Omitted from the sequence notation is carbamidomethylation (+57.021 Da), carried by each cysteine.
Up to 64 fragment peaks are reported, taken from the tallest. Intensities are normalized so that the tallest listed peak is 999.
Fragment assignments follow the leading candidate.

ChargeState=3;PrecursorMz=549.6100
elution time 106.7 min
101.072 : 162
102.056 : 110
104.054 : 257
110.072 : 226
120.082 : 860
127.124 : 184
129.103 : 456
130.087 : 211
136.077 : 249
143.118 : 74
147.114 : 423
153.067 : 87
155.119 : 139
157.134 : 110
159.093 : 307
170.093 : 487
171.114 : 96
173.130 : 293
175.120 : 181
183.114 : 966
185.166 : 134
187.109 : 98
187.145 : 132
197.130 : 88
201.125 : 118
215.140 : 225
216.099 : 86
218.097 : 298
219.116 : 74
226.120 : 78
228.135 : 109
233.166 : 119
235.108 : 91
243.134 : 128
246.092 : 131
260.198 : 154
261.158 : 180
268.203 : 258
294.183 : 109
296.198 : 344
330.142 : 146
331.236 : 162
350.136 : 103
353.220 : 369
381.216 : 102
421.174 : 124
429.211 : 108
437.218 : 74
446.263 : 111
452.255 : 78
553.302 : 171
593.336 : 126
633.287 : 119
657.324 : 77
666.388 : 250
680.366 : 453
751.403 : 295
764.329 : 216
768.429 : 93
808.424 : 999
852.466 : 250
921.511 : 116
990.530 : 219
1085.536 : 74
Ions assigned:
101.072  imm. Q
102.056  imm. E
104.054  imm. M
129.103  y1-H2O
130.087  y1-NH3
147.114  y1
261.158  y2
330.142  b3
429.211  b4
633.287  y5
657.324  b6
764.329  y6
Possible sequences:
#1 NSQVIDLIMEQDNK 0.90
Molecular formula: C68H115N19O26S; Theoretical neutral mass: 1645.7981 Da; Intensity explained: 18%; Bond coverage: 7 of 13; Order not fixed by the main ion series: N1-Q3, I5-D6, E10-D12

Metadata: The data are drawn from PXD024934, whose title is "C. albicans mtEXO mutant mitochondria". This sample is of Candida albicans origin. Sample details: material: isolated mitochondria; extract: FASP trypsin digest. Digestion: trypsin. Spectra were recorded on LTQ Orbitrap Elite using HCD fragmentation.